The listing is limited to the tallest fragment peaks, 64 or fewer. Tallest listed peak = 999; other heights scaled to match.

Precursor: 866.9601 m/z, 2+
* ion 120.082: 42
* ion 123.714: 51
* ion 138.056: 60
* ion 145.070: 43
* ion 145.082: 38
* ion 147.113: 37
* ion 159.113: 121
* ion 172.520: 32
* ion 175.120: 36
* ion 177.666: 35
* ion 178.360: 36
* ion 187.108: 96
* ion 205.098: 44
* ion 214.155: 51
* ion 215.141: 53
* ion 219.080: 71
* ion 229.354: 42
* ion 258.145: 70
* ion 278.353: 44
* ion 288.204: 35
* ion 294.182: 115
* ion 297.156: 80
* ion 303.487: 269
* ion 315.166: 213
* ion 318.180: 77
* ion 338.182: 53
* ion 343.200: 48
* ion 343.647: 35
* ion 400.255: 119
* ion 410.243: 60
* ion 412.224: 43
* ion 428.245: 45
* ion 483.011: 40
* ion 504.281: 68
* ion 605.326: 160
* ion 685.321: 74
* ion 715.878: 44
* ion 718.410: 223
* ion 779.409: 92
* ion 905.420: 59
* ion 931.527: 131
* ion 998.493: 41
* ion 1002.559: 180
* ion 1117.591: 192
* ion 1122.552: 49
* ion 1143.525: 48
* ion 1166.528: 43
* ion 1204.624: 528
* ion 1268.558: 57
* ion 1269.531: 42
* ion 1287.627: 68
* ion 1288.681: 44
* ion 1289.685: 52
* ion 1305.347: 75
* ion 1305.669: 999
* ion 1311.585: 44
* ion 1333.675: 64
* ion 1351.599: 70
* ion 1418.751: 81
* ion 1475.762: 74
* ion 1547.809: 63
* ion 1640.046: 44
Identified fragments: [(175.120, "y1 +R"), (288.204, "y2 +L"), (504.281, "y4 +SE"), (605.326, "y5 +T"), (718.410, "y6 +L"), (931.527, "y8 +NV"), (1002.559, "y9 +A"), (1117.591, "y10 +D"), (1204.624, "y11 +S"), (1305.669, "y12 +T"), (1418.751, "y13 +I"), (1475.762, "y14 +G"), (187.108, "b2 +SV"), (258.145, "b3 +A"), (315.166, "b4 +G"), (428.245, "b5 +I"), (297.156, "b4-18"), (410.243, "b5-18"), (998.493, "b11-17"), (159.113, "a2"), (400.255, "a5"), (215.141, "IT internal"), (343.200, "AGIT internal")]
Call: SVAGITSDANVLTSELR, 0.99
Modified residues: none
Elemental formula: C72H125N21O28
Calculated mass: 1731.9003 Da
Explained intensity: 61%
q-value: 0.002
Cleavage: one end was not made by the enzyme

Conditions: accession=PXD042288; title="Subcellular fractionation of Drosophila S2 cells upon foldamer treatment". The sample was taken from Drosophila melanogaster. The study examines how synthetic foldamers that mimic double-stranded DNA affect the chromatin-bound proteome, with a focus on interference with the origin recognition complex. Drosophila cells were grown with 10 µM foldamer or without foldamer for 48 h, then separated into subcellular fractions for proteomic comparison. Conditions of this sample: material: cultured cells; medium: Schneider's Drosophila medium; time: 48 h. Protein cleavage by trypsin. MS2 spectra: HCD, acquired on Q Exactive HF.